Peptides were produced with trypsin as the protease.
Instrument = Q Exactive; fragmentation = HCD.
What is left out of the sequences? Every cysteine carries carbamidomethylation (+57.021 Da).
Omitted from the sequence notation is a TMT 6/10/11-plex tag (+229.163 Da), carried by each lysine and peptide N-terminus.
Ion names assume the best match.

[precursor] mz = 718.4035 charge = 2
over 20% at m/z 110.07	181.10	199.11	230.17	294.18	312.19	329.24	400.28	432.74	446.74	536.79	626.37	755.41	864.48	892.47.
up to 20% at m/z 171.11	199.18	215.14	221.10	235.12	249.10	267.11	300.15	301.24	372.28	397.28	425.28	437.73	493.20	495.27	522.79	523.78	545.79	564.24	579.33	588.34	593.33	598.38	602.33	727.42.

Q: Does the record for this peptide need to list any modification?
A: No, there is none to report.

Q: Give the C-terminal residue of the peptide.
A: Threonine, i.e. T.

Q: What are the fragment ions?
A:
mz,ion
329.24,b1 +V
400.28,b2 +A
626.37,b4 +PE
755.41,b5 +E
892.47,b6 +H
446.74,b6^2
495.27,b7^2 +P
545.79,b8^2 +T
602.33,b9^2 +L
215.14,y2-H2O
437.73,b6-H2O^2
536.79,b8-H2O^2
593.33,b9-H2O^2
301.24,a1
372.28,a2
598.38,a4
727.42,a5
864.48,a6
171.11,internal PT-CO
181.10,internal PT-H2O
199.11,internal PT
235.12,internal HP
249.10,internal EH-H2O
267.11,internal EH
294.18,internal PTL-H2O
312.19,internal PTL
425.28,internal PTLL
493.20,internal PEEH
110.07,Imm-H
230.17,cleaved tag

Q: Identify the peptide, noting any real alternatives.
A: VAPEEHPTLLT
Confidence: 0.99

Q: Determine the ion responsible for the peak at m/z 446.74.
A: It is b6^2 at m/z 446.74: the first 6 residues (VAPEEH), charge 2+.